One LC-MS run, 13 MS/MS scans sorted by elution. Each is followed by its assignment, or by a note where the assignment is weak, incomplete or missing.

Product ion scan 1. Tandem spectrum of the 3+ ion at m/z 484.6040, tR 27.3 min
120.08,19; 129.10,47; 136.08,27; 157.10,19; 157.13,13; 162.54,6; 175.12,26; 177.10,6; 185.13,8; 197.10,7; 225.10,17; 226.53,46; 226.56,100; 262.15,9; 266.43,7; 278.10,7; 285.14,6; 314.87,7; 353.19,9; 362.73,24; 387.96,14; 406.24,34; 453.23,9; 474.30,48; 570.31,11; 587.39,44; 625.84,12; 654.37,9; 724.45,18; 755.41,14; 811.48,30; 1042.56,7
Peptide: IAQPSSLTHTQLR
Estimated confidence: 90%
Mods: none
From protein: mRNA decay factor PAT1 domain-containing protein (FOMPIDRAFT_1162721, S8E7U4)
Protein positions: 214-226
Fragment assignments: a2+ = 157.13, y1+ = 175.12, b2+ = 185.13, y10++ = 570.31, y5+ = 654.37, y6+ = 755.41, y9+ = 1042.56

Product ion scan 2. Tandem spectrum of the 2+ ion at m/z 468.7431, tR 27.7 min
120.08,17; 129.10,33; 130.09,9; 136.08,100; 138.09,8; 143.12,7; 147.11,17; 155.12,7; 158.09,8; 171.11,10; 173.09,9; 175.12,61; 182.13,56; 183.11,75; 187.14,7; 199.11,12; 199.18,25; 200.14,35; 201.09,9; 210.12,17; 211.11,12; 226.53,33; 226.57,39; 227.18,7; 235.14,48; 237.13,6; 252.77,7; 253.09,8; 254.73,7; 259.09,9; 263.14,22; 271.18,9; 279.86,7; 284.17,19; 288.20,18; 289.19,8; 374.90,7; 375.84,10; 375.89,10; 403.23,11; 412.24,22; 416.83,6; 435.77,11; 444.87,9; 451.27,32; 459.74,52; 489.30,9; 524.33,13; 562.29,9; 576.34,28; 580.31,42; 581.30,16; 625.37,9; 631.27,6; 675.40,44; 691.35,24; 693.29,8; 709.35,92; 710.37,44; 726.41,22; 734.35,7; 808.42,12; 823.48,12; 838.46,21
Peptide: QVEEYLR
Estimated confidence: 99%
Mods: none
Fragment assignments: imm(Y) = 136.08, y1-NH3+ = 158.09, y1+ = 175.12, a2+ = 200.14, b2-H2O+ = 210.12, b2-NH3+ = 211.11, y2-NH3+ = 271.18, y2+ = 288.20, y3+ = 451.27, precursor-H2O++ = 459.74, y4-H2O+ = 562.29, y4+ = 580.31, b5-H2O+ = 631.27, y5-H2O+ = 691.35, y5+ = 709.35, y6+ = 808.42
Likely co-fragmented peptide: VYVSSLAAK (2+, m/z 469.27): y1+ = 147.11, b2+ = 263.14, y3+ = 289.19, y5+ = 489.30, y6+ = 576.34, y7+ = 675.40, y8+ = 838.46

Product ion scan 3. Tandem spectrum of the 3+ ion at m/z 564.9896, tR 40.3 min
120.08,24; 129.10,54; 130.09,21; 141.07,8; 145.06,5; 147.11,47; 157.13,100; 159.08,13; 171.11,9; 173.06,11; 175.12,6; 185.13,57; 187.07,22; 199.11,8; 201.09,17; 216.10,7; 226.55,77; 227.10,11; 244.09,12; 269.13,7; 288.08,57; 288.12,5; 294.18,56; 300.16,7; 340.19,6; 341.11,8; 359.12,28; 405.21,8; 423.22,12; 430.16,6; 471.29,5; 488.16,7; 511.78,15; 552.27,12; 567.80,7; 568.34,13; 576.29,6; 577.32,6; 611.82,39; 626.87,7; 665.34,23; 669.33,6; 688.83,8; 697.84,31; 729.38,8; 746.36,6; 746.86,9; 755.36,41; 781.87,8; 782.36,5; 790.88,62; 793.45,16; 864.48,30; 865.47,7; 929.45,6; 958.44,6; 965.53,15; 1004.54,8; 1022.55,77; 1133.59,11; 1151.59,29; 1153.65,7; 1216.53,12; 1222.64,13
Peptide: TPELVATGEVKPNPIK
Estimated confidence: 90%
Mods: none
From protein: Enoyl reductase (ER) domain-containing protein (FOMPIDRAFT_1125780, S8E1Z0)
Protein positions: 303-318
Fragment assignments: y1-H2O+ = 129.10, y1-NH3+ = 130.09, y1+ = 147.11, a2+ = 171.11, b2+ = 199.11, a3+ = 300.16, b4-H2O+ = 423.22, y4+ = 471.29, y5+ = 568.34, y11++ = 577.32, y12++ = 626.87, y11+ = 1153.65
Likely co-fragmented peptide: IADGDAEGTAKLEEFK (3+, m/z 565.28): b2+ = 185.13, y2+ = 294.18, y4+ = 552.27, y6+ = 793.45, y7+ = 864.48, y8+ = 965.53, y9+ = 1022.55, y10+ = 1151.59, y11+ = 1222.64

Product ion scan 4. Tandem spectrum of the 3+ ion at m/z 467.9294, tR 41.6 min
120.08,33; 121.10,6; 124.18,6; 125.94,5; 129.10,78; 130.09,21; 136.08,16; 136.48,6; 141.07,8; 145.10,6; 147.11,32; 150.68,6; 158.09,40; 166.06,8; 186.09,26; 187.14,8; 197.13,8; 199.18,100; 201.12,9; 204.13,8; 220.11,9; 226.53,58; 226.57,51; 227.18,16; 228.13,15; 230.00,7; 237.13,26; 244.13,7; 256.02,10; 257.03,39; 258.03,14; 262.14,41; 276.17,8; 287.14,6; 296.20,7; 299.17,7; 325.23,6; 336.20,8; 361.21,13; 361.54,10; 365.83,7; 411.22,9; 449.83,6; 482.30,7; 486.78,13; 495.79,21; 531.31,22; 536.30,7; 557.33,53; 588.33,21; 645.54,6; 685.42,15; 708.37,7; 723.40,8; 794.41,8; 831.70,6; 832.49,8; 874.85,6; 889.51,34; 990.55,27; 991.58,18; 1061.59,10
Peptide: VHVTLEDLYKGK
Estimated confidence: 90%
Mods: none
Fragment assignments: y1-H2O+ = 129.10, y1-NH3+ = 130.09, imm(Y) = 136.08, y1+ = 147.11, y2+ = 204.13, b2+ = 237.13, b3+ = 336.20, y6+ = 723.40, b7+ = 794.41
Likely co-fragmented peptide: LINATGFKPVVDK (3+, m/z 467.94): b2+ = 227.18, y2+ = 262.14, y6+ = 685.42, y7+ = 832.49, y8+ = 889.51, y10+ = 1061.59

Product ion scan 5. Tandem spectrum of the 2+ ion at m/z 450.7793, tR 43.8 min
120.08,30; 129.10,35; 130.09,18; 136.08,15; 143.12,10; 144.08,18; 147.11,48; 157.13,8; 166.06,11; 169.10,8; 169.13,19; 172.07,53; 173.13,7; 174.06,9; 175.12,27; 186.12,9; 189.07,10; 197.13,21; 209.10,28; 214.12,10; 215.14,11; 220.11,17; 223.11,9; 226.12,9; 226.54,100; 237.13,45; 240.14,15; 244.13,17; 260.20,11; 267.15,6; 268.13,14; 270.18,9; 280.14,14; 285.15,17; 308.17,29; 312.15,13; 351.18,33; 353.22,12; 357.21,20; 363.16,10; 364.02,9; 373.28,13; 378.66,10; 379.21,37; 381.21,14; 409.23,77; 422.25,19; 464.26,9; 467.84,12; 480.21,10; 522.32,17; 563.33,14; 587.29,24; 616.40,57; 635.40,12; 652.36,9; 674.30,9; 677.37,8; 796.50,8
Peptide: NGISGVLIK
Estimated confidence: 98%
Mods: none
Fragment assignments: y1-H2O+ = 129.10, y1-NH3+ = 130.09, a2+ = 144.08, y1+ = 147.11, b2+ = 172.07, int. SGV-H2O = 226.12, int. SGV = 244.13, y2+ = 260.20, b3-NH3+ = 268.13, int. GVL = 270.18, b3+ = 285.15, int. ISGV = 357.21, y3+ = 373.28, y6+ = 616.40

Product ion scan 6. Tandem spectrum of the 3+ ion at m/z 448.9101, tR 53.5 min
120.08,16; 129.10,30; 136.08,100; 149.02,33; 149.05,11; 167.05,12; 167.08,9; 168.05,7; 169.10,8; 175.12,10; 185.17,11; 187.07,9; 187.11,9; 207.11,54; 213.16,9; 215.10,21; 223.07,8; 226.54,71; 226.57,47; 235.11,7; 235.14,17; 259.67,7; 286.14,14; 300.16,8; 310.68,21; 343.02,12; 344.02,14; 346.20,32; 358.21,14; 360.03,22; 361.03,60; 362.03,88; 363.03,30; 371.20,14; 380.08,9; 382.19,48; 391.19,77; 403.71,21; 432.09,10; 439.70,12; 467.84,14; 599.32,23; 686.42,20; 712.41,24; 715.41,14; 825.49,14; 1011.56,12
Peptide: AYVDALLEVHSK
Estimated confidence: 90%
Mods: none
Fragment assignments: y1-H2O+ = 129.10, imm(Y) = 136.08, a2+ = 207.11, b2+ = 235.11, y5++ = 300.16, y3+ = 371.20, y5+ = 599.32, y6+ = 712.41, y7+ = 825.49, y9+ = 1011.56

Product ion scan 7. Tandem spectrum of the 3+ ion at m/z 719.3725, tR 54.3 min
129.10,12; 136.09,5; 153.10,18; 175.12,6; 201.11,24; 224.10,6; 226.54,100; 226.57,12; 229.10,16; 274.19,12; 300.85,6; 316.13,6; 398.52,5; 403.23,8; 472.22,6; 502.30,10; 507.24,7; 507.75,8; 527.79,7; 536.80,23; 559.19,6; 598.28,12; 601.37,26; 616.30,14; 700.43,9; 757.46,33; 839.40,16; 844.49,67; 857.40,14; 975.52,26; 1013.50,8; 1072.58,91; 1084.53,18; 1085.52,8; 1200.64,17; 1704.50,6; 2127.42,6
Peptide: EKATADPGSVGAPMSGVVVEVR
Estimated confidence: 99%
Mods: none
From protein: Pyruvate carboxylase (FOMPIDRAFT_1023509, S8FHS0)
Protein positions: 1124-1145
Fragment assignments: y1+ = 175.12, int. PM-CO = 201.11, int. PM = 229.10, y2+ = 274.19, int. PMS = 316.13, y3+ = 403.23, int. PMSGV = 472.22, y4+ = 502.30, b11++ = 507.24, b11++ iso1 = 507.75, y10-H2O++ = 527.79, y10++ = 536.80, b6-H2O+ = 598.28, y5+ = 601.37, b6+ = 616.30, y6+ = 700.43, y7+ = 757.46, b9-H2O+ = 839.40, y8+ = 844.49, b9+ = 857.40, y9+ = 975.52, b11+ = 1013.50, y10+ = 1072.58, b12+ = 1084.53, y12+ = 1200.64

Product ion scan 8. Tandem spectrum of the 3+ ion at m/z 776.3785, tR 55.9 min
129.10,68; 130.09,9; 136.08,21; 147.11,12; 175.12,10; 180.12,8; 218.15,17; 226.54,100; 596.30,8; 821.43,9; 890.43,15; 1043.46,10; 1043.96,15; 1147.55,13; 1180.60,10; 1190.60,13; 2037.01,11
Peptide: KISTLYDMLDEQDATNRDAK
Estimated confidence: 90%
Mods: none
Fragment assignments: y1-H2O+ = 129.10, y1-NH3+ = 130.09, imm(Y) = 136.08, y1+ = 147.11, y2+ = 218.15, b7+ = 821.43, y8+ = 890.43, y18++ = 1043.46, y18++ iso1 = 1043.96, y10+ = 1147.55, b10+ = 1180.60

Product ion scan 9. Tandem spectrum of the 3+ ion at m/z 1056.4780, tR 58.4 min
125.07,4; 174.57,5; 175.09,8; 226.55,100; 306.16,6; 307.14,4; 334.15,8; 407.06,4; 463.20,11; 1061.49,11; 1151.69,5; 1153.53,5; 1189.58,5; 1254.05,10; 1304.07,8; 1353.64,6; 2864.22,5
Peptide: FWEVVSDEHGIDTDGQYKGTNDEQLER
Estimated confidence: 60%
Next best: other (40%)
Fragment assignments: a2+ = 306.16, b2+ = 334.15, b3+ = 463.20, y9+ = 1061.49, y10+ = 1189.58, y22++ = 1254.05

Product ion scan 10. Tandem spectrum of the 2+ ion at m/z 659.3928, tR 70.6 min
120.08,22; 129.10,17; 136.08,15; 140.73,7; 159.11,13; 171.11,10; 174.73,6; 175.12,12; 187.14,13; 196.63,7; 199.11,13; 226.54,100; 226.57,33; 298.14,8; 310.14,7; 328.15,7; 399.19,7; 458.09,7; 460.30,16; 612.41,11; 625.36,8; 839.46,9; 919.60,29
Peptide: TPEAPPIPLAALK
Estimated confidence: 90%
Mods: none
From protein: Histone chaperone RTT106/FACT complex subunit SPT16-like middle domain-containing protein (FOMPIDRAFT_157932, S8DKW7)
Protein positions: 376-388
Fragment assignments: y1-H2O+ = 129.10, a2+ = 171.11, b2+ = 199.11, int. PEA = 298.14, b3-H2O+ = 310.14, b3+ = 328.15, b4+ = 399.19, y9++ = 460.30, y6+ = 612.41, y9+ = 919.60

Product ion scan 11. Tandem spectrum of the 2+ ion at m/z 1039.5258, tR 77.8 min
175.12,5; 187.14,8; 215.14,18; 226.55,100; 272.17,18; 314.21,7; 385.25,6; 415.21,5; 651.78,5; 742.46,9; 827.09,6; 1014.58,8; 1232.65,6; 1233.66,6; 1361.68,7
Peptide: TIVAAGGM[+15.9949]ESMSNAPFLLPR
Estimated confidence: 90%
Mods: oxidation on M8
From protein: acetyl-CoA C-acetyltransferase (FOMPIDRAFT_1025840, S8DPX5)
Protein positions: 136-155
Fragment assignments: y1+ = 175.12, a2+ = 187.14, b2+ = 215.14, y2+ = 272.17, b3+ = 314.21, y3+ = 385.25, y6+ = 742.46, y9+ = 1014.58, y11+ = 1232.65, y11+ iso1 = 1233.66, y12+ = 1361.68

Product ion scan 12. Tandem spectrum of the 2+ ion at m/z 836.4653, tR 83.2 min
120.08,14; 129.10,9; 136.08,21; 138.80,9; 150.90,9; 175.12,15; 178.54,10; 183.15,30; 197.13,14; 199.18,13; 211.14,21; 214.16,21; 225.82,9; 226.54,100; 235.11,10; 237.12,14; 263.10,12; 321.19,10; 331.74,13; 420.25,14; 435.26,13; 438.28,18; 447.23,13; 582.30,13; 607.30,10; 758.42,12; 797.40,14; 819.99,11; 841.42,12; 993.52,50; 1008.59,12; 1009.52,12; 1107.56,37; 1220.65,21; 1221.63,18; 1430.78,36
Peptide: QLPLLNPVSQPYFR
Estimated confidence: 99%
Mods: none
From protein: GST N-terminal domain-containing protein (FOMPIDRAFT_1135907, S8DIZ0)
Protein positions: 138-151
Fragment assignments: imm(F) = 120.08, imm(Y) = 136.08, y1+ = 175.12, a2+ = 214.16, b4-NH3+ = 435.26, y6+ = 797.40, y8+ = 993.52, y9+ = 1107.56, y10+ = 1220.65, y12+ = 1430.78

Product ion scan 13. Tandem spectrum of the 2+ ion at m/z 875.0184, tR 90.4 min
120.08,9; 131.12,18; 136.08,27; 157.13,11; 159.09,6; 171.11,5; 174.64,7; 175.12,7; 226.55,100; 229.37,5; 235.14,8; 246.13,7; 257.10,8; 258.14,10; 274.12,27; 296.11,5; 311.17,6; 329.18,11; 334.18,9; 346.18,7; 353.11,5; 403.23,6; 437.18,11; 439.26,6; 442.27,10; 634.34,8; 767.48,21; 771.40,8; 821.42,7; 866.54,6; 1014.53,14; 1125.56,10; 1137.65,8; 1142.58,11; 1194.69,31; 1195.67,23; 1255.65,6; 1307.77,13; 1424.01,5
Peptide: SVAALIGGDVVPLTPALR
Estimated confidence: 90%
Mods: none
From protein: Calcium-transporting ATPase (FOMPIDRAFT_102065, S8F232)
Protein positions: 521-538
Fragment assignments: y1+ = 175.12, b3+ = 258.14, b4-H2O+ = 311.17, b4+ = 329.18, y4-NH3+ = 439.26, b5+ = 442.27, y7+ = 767.48, y8+ = 866.54, y11+ = 1137.65, y12+ = 1194.69, y13+ = 1307.77
Likely co-fragmented peptide: LC[+57.0215]YVALDFEQELQTAAHSSALEK (3+, m/z 875.10): b2+ = 274.12, b3+ = 437.18, y6+ = 634.34, y7+ = 771.40, y11+ = 1142.58

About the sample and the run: Sample origin: Fomitopsis pinicola. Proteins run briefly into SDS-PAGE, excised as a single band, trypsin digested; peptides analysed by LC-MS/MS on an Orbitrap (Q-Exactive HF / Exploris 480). The protein sample was treated with trypsin for digestion. Acquired on Orbitrap Exploris 480.